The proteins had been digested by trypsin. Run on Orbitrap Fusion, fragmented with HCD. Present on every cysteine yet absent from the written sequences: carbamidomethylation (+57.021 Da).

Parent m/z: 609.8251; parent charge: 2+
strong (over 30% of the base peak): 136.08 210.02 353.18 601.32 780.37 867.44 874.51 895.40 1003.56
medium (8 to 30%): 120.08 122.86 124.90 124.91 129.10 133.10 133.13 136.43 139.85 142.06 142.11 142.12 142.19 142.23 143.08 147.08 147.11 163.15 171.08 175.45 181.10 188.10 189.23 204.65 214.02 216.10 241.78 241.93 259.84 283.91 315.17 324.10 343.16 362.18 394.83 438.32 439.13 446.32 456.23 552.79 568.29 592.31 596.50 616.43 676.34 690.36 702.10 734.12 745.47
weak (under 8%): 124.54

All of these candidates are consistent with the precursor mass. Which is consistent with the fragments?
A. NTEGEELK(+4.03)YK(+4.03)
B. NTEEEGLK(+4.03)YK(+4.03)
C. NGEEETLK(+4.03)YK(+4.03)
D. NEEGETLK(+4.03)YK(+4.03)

Candidate B.

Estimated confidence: confident
Marked peaks: 446.32 (y3), 616.43 (y5), 745.47 (y6), 874.51 (y7), 1003.56 (y8), 216.10 (b2), 133.13 (y1-H2O), 188.10 (a2), 601.32 (parent-NH3^2), 136.08 (Y immonium)